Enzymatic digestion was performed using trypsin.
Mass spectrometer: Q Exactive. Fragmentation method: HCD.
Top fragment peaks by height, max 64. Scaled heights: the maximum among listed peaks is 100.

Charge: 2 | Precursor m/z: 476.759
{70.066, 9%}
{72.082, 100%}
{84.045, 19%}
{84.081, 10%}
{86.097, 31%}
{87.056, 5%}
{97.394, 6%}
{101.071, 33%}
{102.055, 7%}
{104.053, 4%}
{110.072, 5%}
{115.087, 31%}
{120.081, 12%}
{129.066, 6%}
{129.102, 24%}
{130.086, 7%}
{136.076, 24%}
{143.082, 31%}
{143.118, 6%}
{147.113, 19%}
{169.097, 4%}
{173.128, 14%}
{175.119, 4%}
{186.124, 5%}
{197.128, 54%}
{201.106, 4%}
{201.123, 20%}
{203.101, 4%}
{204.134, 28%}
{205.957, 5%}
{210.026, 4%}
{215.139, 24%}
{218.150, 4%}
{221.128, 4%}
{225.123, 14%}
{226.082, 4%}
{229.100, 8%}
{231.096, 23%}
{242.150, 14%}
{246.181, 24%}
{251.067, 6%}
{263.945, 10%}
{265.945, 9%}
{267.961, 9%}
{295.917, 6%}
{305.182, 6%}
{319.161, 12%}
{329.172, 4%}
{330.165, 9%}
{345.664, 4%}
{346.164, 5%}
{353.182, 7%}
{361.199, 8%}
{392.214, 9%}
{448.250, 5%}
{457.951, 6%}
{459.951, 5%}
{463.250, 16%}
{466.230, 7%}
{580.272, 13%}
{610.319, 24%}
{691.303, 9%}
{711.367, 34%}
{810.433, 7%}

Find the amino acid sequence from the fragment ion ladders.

The precursor is at m/z 476.759, its charge is 2+, and its neutral mass is 951.503 Da.

Reading the y ions from the C-terminus, with water plus a proton (19.018) as the start:
y1 147.113: +128.095 = K
y2 218.150: +71.037 = A
y3 305.182: +87.032 = S
y4 392.214: +87.032 = S
y5 463.250: +71.036 = A
y6 610.319: +147.069 = F
y7 711.367: +101.048 = T
y8 810.433: +99.066 = V
Beyond the last y ion, up to the whole peptide (MH+): 142.08 = a mass that would fit A + A

b fragments, read from the N-terminus, starting with one proton (1.007):
b2 143.082: +142.075 = a mass that would fit A + A
b3 242.150: +99.068 = V

Partial sequence: (142.075 Da)VTFASSAK.

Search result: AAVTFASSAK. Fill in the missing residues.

142.075 Da is AA, whose residues add up to 142.074.
Total: 951.503 Da calculated, 951.503 Da from the precursor.

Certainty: 0.99
Matched peaks:
147.113  y1+
218.150  y2+
305.182  y3+
392.214  y4+
463.250  y5+
610.319  y6+
711.367  y7+
810.433  y8+
143.082  b2+
242.150  b3+
129.102  y1-H2O+
130.086  y1-NH3+
201.123  y2-NH3+
115.087  a2+
72.082  imm(V)
84.081  imm(K-NH3)
120.081  imm(F)